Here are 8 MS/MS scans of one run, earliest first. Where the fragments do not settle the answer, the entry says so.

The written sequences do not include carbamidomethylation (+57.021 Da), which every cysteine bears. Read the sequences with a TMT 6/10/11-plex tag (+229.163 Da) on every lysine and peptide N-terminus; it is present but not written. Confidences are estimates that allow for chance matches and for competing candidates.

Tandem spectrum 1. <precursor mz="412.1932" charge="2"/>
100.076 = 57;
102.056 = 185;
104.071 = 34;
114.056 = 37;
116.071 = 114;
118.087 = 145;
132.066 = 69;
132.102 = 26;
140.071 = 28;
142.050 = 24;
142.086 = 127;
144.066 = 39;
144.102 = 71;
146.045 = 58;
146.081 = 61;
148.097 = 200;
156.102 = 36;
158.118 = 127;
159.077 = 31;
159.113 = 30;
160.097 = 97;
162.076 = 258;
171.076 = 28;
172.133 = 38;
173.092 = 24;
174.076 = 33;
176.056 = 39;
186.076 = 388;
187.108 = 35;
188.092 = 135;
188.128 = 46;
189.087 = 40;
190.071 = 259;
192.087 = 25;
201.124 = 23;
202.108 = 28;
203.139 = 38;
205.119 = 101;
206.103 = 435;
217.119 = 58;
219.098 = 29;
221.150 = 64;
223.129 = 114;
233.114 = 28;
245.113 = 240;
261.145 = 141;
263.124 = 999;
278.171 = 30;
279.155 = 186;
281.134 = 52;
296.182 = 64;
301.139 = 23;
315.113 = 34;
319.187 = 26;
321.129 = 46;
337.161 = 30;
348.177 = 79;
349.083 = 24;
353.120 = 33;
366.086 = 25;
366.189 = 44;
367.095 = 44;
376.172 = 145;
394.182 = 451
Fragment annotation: nothing assigned
Putative IDs: unidentified

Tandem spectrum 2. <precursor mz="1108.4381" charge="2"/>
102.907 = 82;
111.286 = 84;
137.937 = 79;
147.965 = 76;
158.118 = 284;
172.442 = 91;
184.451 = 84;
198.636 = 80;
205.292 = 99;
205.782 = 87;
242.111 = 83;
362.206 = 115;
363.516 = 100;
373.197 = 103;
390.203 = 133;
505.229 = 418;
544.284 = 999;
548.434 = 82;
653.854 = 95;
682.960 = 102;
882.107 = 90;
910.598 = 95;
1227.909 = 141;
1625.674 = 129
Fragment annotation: [(544.284, "y5"), (390.203, "b1 +C"), (505.229, "b2 +D"), (362.206, "a1")]
Putative IDs:
  CDCSPCGTETCDPQSGR	weak, 60%
  anything else	weak, 40%

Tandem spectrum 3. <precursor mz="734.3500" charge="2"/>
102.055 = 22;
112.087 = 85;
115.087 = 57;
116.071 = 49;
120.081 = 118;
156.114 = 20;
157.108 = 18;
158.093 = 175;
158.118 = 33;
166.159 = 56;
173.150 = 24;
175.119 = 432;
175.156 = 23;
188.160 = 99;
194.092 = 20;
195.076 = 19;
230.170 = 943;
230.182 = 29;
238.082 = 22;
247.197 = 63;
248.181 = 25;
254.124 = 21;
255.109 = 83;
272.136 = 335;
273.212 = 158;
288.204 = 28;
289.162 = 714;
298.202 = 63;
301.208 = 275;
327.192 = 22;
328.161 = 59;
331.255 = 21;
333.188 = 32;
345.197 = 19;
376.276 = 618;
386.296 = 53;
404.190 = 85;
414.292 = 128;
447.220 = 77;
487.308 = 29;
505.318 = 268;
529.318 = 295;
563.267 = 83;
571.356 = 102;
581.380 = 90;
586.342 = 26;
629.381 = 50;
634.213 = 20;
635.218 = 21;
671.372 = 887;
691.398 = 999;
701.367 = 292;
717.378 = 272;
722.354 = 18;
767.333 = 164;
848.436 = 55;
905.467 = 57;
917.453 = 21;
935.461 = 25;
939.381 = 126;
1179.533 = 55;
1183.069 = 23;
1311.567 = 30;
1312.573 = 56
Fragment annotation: [(175.119, "y1 +R"), (289.162, "y2 +N"), (404.190, "y3 +D"), (767.333, "y6 +FSE"), (939.381, "y8 +GD"), (301.208, "b1 +A"), (414.292, "b2 +L"), (529.318, "b3 +D"), (586.342, "b4 +G"), (701.367, "b5 +D"), (848.436, "b6 +F"), (935.461, "b7 +S"), (1179.533, "b9 +ED"), (157.108, "y1-H2O"), (158.093, "y1-NH3"), (272.136, "y2-NH3"), (917.453, "b7-H2O"), (273.212, "a1"), (386.296, "a2"), (102.055, "immonium E"), (112.087, "immonium R-NH3"), (120.081, "immonium F"), (230.170, "cleaved tag")]
Putative IDs:
  ALDGDFSEDNR	very strong, 99%
Intensity explained: 50%

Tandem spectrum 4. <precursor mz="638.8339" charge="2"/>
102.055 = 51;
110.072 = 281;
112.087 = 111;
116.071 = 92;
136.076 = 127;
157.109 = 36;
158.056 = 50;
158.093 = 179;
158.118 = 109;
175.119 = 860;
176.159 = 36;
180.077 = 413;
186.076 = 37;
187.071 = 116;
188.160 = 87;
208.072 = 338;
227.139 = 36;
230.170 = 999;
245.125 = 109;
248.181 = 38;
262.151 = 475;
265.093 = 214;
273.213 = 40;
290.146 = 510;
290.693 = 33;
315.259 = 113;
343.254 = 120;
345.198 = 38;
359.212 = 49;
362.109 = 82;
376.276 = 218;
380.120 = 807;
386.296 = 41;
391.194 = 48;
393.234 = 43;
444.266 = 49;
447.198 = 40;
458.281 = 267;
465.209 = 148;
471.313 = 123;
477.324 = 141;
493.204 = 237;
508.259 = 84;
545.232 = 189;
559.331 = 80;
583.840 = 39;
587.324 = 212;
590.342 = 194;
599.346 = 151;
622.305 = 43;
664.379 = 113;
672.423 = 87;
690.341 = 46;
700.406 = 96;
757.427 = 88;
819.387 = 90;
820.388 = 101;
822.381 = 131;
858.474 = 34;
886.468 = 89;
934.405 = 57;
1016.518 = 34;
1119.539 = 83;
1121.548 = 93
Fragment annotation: [(175.119, "y1 +R"), (262.151, "y2 +S"), (391.194, "y3 +E"), (690.341, "y6 +LGE"), (819.387, "y7 +E"), (934.405, "y8 +D"), (343.254, "b1 +I"), (458.281, "b2 +D"), (587.324, "b3 +E"), (700.406, "b4 +L"), (757.427, "b5 +G"), (886.468, "b6 +E"), (157.109, "y1-H2O"), (158.093, "y1-NH3"), (245.125, "y2-NH3"), (315.259, "a1"), (559.331, "a3"), (858.474, "a6"), (102.055, "immonium E"), (112.087, "immonium R-NH3"), (230.170, "cleaved tag")]
Putative IDs:
  IDELGEESR	very strong, 99%
Intensity explained: 41%

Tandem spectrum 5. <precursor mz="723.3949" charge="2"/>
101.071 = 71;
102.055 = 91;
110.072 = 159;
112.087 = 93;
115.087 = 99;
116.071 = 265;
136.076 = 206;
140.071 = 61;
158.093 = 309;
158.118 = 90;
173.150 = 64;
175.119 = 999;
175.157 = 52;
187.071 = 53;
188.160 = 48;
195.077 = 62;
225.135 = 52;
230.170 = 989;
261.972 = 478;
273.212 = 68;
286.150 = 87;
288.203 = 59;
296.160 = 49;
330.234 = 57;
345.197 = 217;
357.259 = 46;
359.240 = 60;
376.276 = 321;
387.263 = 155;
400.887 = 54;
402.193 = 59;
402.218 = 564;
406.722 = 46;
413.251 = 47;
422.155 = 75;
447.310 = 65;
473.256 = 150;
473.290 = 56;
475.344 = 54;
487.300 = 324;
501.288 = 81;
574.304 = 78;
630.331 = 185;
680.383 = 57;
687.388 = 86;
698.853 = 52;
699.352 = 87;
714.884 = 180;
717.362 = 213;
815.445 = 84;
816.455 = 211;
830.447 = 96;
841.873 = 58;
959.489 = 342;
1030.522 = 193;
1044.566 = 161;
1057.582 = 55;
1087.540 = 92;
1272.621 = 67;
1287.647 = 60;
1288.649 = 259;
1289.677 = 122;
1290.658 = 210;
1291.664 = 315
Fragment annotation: [(175.119, "y1 +R"), (487.300, "y4 +AIQ"), (816.455, "y7 +SIE"), (473.256, "y8++ +E"), (1044.566, "y9 +V"), (402.218, "b2 +GD"), (501.288, "b3 +V"), (630.331, "b4 +E"), (717.362, "b5 +S"), (830.447, "b6 +I"), (959.489, "b7 +E"), (1030.522, "b8 +A"), (158.093, "y1-NH3"), (286.150, "y2-NH3"), (699.352, "b5-H2O"), (473.290, "a3"), (714.884, "parent-NH3++"), (101.071, "immonium Q"), (102.055, "immonium E"), (112.087, "immonium R-NH3"), (230.170, "cleaved tag")]
Putative IDs:
  GDVESIEAIQR	very strong, 99%
Intensity explained: 54%

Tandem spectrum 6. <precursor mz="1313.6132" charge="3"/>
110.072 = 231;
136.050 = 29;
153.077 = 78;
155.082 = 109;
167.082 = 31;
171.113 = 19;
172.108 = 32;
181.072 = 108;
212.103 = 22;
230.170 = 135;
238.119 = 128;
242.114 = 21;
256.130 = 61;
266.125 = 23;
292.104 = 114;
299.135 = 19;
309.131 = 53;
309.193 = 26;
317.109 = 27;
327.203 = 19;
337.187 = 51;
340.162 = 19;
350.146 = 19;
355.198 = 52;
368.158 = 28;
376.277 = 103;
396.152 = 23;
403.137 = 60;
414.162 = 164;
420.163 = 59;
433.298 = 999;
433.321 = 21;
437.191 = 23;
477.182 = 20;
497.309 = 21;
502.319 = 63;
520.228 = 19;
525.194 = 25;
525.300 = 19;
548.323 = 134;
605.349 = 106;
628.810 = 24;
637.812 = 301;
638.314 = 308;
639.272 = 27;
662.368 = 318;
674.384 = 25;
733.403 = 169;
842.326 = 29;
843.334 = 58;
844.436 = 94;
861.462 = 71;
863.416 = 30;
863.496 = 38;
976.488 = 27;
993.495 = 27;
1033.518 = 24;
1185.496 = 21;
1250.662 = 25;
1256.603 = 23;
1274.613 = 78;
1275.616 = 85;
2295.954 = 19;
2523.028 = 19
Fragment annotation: nothing assigned
Putative IDs: unknown

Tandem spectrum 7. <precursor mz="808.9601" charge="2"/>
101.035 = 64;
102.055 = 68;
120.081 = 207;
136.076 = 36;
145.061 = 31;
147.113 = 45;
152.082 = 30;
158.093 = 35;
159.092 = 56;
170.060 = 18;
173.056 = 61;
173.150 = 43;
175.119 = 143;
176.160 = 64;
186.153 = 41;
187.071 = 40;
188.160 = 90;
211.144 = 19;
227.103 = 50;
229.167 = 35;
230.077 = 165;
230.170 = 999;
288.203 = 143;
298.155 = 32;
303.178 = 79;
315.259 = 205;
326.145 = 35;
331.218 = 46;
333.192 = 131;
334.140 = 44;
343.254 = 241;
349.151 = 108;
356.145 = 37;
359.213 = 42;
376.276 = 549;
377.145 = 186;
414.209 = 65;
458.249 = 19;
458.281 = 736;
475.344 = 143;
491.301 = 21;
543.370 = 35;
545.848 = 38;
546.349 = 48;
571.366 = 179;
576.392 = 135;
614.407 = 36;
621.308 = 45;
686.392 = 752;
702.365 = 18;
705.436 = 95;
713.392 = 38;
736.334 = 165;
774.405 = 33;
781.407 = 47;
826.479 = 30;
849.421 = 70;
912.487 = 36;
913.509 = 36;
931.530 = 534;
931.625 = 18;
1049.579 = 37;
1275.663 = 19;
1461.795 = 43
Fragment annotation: [(376.276, "y1 +K"), (475.344, "y2 +V"), (576.392, "y3 +T"), (705.436, "y4 +E"), (931.530, "y6 +PE"), (343.254, "b1 +I"), (458.281, "b2 +D"), (571.366, "b3 +I"), (686.392, "b4 +D"), (912.487, "b6 +PE"), (315.259, "a1"), (543.370, "a3"), (227.103, "internal-PE"), (356.145, "internal-PEE"), (102.055, "immonium E"), (230.170, "cleaved tag")]
Putative IDs:
  IDIDPEETVK	very strong, 99%
Intensity explained: 62%

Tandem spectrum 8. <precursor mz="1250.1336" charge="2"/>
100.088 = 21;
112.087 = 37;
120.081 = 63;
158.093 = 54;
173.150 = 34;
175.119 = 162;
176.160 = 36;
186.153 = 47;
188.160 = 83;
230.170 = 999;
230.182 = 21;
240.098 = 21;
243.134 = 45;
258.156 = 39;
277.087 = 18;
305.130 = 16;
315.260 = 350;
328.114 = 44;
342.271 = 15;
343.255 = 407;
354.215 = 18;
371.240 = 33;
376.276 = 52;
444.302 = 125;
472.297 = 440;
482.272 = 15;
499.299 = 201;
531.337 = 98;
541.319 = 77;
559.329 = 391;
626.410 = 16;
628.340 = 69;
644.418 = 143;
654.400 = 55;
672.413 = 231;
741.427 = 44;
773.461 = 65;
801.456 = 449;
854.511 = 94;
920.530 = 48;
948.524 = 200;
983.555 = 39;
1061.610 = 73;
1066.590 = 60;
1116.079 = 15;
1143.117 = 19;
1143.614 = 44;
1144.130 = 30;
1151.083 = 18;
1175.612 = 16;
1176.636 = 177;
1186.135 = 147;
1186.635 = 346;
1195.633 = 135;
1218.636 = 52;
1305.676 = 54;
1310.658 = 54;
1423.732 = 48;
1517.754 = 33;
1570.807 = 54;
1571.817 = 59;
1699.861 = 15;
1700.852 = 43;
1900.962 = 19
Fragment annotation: [(175.119, "y1 +R"), (343.255, "b1 +I"), (472.297, "b2 +E"), (559.329, "b3 +S"), (672.413, "b4 +L"), (801.456, "b5 +E"), (948.524, "b6 +F"), (1061.610, "b7 +L"), (1176.636, "b8 +D"), (1305.676, "b9 +E"), (158.093, "y1-NH3"), (258.156, "y2-CH4SO"), (305.130, "y2-NH3"), (371.240, "y3-CH4SO"), (499.299, "y4-CH4SO"), (628.340, "y5-CH4SO"), (741.427, "y6-CH4SO"), (854.511, "y7-CH4SO"), (983.555, "y8-CH4SO"), (541.319, "b3-H2O"), (654.400, "b4-H2O"), (1517.754, "b11-CH4SO"), (315.260, "a1"), (444.302, "a2"), (531.337, "a3"), (644.418, "a4"), (773.461, "a5"), (920.530, "a6"), (243.134, "internal-LE"), (277.087, "internal-EM[+15.9949]"), (112.087, "immonium R-NH3"), (120.081, "immonium F"), (230.170, "cleaved tag")]
Putative IDs:
  IESLEFLDEM[+15.9949]ELLEQLM[+15.9949]R	very strong, 99%
Intensity explained: 77%

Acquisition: Organism(s): Mus musculus. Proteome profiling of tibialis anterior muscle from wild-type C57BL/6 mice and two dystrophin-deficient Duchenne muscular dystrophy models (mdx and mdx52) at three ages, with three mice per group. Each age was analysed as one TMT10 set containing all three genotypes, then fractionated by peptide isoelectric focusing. Proteolytic enzyme: trypsin. The spectra come from Q Exactive, and fragmentation was by HCD.